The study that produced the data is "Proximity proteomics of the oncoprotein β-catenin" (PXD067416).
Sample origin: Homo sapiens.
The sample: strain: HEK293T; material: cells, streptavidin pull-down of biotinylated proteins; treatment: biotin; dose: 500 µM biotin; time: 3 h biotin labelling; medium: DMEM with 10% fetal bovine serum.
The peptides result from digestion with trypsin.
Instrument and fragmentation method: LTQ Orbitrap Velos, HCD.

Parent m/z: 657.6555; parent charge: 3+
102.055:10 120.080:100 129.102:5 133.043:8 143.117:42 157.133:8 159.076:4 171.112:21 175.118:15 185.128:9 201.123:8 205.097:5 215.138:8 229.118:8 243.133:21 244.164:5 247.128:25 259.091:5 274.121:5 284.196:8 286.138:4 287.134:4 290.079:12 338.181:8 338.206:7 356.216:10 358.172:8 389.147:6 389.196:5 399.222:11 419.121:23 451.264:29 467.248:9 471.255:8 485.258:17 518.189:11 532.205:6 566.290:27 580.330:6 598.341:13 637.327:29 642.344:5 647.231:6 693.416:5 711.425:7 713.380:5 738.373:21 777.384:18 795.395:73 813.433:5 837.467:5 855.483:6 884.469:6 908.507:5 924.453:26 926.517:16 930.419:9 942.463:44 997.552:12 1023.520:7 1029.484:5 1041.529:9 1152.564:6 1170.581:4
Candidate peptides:
1) GLLDLC(+57.02)EEVFGTADLYR [secure, 99%]
Formula: C87H135N21O29S
Monoisotopic mass: 1969.9455 Da
Precursor mass error: -0.4 ppm
Explained intensity: 71%
Bonds covered: 13 of 16
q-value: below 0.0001
Protein's organism: Homo sapiens
Neutral mass: 1969.945 Da
Order not shown by the fragments: G1-L2, L5-E7
Marked peaks: 102.055 (immonium E) | 120.080 (immonium F) | 133.043 (immonium C(cam)) | 143.117 (a(2)) | 159.076 (int. GT) | 171.112 (b(2)) | 175.118 (y(1)) | 201.123 (int. LD-28) | 205.097 (int. FG) | 229.118 (int. LD) | 259.091 (int. EE) | 274.121 (int. LC(+57.02)) | 284.196 (b(3)) | 290.079 (int. C(+57.02)E) | 338.181 (y(2)) | 389.147 (int. DLC(+57.02)) | 389.196 (y(7)-18(2+)) | 399.222 (b(4)) | 419.121 (int. C(+57.02)EE) | 451.264 (y(3)) | 518.189 (int. DLC(+57.02)E) | 532.205 (int. LC(+57.02)EE) | 566.290 (y(4)) | 637.327 (y(5)) | 738.373 (y(6)) | 777.384 (y(7)-18) | 795.395 (y(7)) | 924.453 (y(8)-18) | 930.419 (b(8)) | 942.463 (y(8)) | 1023.520 (y(9)-18) | 1029.484 (b(9)) | 1041.529 (y(9)) | 1152.564 (y(10)-18) | 1170.581 (y(10))
Likely co-fragmented peptide: ELIEIISGAAALD/2 at m/z 657.86, with 243.133 (b(2)) | 247.128 (y(2)) | 356.216 (b(3)) | 485.258 (b(4)) | 598.341 (b(5)) | 711.425 (b(6)) | 855.483 (b(8)) | 926.517 (b(9)) | 997.552 (b(10))